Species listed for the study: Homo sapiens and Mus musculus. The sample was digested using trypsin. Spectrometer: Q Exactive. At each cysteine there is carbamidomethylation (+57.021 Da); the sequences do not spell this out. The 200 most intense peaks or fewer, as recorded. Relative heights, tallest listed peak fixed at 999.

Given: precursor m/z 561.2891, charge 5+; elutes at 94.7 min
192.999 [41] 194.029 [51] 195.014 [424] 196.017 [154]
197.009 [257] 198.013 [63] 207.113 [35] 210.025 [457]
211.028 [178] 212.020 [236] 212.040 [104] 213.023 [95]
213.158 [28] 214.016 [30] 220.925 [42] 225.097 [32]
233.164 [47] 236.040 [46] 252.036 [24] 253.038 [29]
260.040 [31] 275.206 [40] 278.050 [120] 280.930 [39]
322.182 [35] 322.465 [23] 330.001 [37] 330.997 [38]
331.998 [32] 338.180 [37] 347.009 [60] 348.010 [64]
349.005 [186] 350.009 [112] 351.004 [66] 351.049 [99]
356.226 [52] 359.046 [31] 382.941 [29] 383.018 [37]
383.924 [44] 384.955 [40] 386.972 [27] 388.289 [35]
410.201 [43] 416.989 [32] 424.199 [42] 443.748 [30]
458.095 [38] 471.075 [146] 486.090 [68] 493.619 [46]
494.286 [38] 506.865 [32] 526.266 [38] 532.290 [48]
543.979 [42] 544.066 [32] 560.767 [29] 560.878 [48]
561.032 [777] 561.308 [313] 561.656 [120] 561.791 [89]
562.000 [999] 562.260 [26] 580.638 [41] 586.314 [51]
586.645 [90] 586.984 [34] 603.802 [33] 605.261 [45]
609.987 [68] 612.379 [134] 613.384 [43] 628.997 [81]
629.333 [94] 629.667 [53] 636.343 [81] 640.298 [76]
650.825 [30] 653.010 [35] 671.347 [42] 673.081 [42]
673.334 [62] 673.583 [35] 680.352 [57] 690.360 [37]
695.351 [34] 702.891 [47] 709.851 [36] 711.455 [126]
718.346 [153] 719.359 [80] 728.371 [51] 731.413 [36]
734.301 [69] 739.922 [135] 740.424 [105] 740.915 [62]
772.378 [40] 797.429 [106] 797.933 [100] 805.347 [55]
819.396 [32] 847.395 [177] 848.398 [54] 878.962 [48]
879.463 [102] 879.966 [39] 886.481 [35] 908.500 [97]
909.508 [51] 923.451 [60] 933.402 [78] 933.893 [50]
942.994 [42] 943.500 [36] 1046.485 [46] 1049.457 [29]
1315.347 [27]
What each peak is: 233.164 = a2, 275.206 = y2, 338.180 = internal-SHL, 356.226 = y6²⁺, 388.289 = y3, 424.199 = b7²⁺, 493.619 = y14³⁺, 532.290 = b4, 586.314 = y16³⁺, 586.645 = y16³⁺+i, 586.984 = y16³⁺+2i, 609.987 = y17³⁺, 612.379 = y5, 613.384 = y5+i, 628.997 = y18³⁺, 629.333 = y18³⁺+i, 629.667 = y18³⁺+2i, 702.891 = y13-NH3²⁺, 711.455 = y6, 718.346 = b6, 731.413 = y14-NH3²⁺, 739.922 = y14²⁺, 740.424 = y14²⁺+i, 797.429 = y15²⁺, 797.933 = y15²⁺+i, 819.396 = a7, 847.395 = b7, 848.398 = b7+i, 878.962 = y16²⁺, 942.994 = y18²⁺, 943.500 = y18²⁺+i, 1046.485 = b10
Candidate sequences:
1) IFRDGEEAGAYDGPRTADGIVSHLKK: very likely, 90%
Modifications: none
Calculated mass: 2801.4097 Da
Residues whose order the peaks leave open: I1-D4, G5-E6, G13-I20, S22-H23